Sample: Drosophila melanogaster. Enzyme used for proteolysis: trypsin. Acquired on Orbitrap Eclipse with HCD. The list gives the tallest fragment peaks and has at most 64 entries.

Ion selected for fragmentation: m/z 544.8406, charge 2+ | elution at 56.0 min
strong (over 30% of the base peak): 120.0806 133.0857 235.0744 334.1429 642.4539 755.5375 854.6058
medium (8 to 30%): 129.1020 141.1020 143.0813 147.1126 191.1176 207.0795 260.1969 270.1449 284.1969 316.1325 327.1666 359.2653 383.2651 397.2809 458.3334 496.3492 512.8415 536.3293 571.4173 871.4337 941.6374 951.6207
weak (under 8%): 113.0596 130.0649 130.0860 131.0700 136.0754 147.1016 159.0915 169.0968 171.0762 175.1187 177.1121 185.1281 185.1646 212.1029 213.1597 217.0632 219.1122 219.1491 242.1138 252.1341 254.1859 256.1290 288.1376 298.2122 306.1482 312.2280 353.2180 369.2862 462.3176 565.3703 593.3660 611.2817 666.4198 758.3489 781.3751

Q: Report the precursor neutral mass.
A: 1087.667 Da, obtained as 2 × (m/z − 1.00728).

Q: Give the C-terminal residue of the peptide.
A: Lysine, written K.

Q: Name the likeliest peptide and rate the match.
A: M[+15.9949]SVLALVVLK
Assignment confidence: high, 99%
Other candidates: none

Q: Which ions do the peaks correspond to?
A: y1-H2O (129.1020), y1-NH3 (130.0860), y1 (147.1126), b2-CH4SO (171.0762), int(LA) (185.1281), int(VL-CO) (185.1646), a2 (207.0795), int(VL) (213.1597), b2-H2O (217.0632), b2 (235.0744), y2 (260.1969), b3-CH4SO (270.1449), int(VLA) (284.1969), int(LAL) (298.2122), a3 (306.1482), int(LVV) (312.2280), b3-H2O (316.1325), b3 (334.1429), y3 (359.2653), int(ALVV) (383.2651), int(VLAL) (397.2809), y4 (458.3334), y9-H2O^2 (462.3176), precursor-CH4SO^2 (512.8415), precursor-NH3^2 (536.3293), y5 (571.4173), y6 (642.4539), b7-CH4SO (666.4198), y7 (755.5375), y8 (854.6058), y9 (941.6374)

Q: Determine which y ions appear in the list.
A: y1, y2, y3, y4, y5, y6, y7, y8 and y9.

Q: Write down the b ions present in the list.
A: b2 and b3.

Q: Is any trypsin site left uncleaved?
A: No missed cleavages.

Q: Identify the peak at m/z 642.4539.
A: That's y6 at m/z 642.4539, in other words the last 6 residues (ALVVLK), charge 1+.